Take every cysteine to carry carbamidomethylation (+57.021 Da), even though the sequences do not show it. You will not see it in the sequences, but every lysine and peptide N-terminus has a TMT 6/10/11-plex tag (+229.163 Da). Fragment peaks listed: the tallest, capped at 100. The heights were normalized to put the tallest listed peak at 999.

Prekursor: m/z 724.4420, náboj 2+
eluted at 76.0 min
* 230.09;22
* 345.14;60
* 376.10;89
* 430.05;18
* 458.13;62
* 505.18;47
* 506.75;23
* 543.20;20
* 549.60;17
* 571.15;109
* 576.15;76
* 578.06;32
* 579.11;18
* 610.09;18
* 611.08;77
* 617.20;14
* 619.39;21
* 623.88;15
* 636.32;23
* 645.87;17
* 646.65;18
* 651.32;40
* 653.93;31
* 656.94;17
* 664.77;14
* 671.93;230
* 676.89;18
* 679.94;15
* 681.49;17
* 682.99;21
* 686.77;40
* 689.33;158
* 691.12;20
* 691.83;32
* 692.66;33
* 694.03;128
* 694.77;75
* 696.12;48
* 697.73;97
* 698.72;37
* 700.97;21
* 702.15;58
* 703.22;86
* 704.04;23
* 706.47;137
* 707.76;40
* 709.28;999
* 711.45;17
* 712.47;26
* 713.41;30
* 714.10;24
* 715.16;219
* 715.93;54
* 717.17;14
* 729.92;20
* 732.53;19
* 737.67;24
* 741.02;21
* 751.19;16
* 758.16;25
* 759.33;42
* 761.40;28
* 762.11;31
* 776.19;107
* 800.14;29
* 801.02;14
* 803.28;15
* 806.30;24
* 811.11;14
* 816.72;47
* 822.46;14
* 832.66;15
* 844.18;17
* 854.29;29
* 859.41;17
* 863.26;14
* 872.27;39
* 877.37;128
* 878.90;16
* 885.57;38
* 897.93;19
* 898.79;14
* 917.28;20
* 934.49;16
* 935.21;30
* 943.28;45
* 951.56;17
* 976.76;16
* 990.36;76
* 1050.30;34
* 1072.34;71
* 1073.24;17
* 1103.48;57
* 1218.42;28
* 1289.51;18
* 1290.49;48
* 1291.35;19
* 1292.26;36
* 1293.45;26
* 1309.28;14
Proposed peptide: DLLTSLAEK (0.99)
Mods: only the fixed ones | Mass error: -0.3 ppm | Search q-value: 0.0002 | Protein match: Regulator of G-protein signaling 20 (Rgs20, Q9QZB1) | Protein's organism: Mus musculus | Residues the ladder does not order: none
Peak identities:
m/z 376.10: y1
m/z 458.13: b2
m/z 505.18: y2
m/z 571.15: b3
m/z 576.15: y3
m/z 689.33: y4
m/z 715.16: parent-H2O^2
m/z 776.19: y5
m/z 854.29: b6-H2O
m/z 872.27: b6
m/z 877.37: y6
m/z 943.28: b7
m/z 990.36: y7
m/z 1072.34: b8
m/z 1073.24: b8 iso1
m/z 1103.48: y8

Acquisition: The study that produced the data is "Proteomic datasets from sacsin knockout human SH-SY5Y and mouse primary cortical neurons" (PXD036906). Source organism: Mus musculus. The proteins had been digested by trypsin. Precursors were fragmented using CID. MS2 resolution: low (0.5 m/z tolerance).